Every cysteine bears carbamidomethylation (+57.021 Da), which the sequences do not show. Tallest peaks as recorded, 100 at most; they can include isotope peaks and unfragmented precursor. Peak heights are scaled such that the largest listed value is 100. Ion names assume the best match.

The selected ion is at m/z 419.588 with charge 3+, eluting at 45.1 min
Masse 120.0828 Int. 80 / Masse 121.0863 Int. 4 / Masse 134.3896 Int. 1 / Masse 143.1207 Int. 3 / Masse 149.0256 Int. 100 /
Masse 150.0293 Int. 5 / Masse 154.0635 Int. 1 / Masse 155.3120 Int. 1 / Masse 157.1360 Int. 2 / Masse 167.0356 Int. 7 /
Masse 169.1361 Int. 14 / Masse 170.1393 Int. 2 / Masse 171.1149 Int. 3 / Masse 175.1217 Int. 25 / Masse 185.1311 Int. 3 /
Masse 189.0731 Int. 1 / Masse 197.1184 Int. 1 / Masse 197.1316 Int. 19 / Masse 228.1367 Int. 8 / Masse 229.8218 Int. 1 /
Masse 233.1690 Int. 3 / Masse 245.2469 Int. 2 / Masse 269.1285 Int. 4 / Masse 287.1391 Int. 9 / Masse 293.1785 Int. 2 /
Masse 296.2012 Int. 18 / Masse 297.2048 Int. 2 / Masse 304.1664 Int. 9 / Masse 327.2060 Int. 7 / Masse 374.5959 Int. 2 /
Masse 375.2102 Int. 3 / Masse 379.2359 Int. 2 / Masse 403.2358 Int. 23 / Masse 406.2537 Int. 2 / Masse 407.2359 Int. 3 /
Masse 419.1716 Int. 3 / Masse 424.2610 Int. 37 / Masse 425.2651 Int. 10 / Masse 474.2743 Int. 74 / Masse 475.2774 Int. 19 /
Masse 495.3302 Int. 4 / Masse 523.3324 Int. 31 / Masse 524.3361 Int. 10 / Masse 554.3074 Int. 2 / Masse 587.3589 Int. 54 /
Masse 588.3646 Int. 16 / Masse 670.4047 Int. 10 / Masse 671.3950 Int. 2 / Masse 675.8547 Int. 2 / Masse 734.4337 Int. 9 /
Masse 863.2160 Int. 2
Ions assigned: 175.1217 is y1 | 304.1664 is y2 | 403.2358 is y3 | 474.2743 is y4 | 587.3589 is y5 | 734.4337 is y6 | 197.1316 is b2 | 296.2012 is b3 | 424.2610 is b4 | 523.3324 is b5 | 670.4047 is b6 | 287.1391 is y2-NH3 | 406.2537 is b4-H2O | 407.2359 is b4-NH3 | 169.1361 is a2 | 143.1207 is internal AV-CO | 157.1360 is internal IA-CO | 171.1149 is internal AV | 185.1311 is internal IA | 228.1367 is internal VQ | 327.2060 is internal VVQ | 375.2102 is internal QVF | 120.0828 is Imm-F | 121.0863 is Imm-F isotope | 170.1393 is a2 isotope | 297.2048 is b3 isotope | 425.2651 is b4 isotope | 475.2774 is y4 isotope | 524.3361 is b5 isotope | 588.3646 is y5 isotope
Plausible peptides:
- PVVQVFIAVER: near certain, 99%
Modifications: none; Molecular formula: C59H97N15O15; Intensity explained: 77%; Backbone bonds with an ion: 9 of 10; From protein: SLAM family member 8 (SLAMF8, Q9P0V8); Species: Homo sapiens; Measured neutral mass: 1255.742 Da

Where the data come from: Origin (species): Homo sapiens. Proteins were digested with trypsin. Acquired with HCD fragmentation.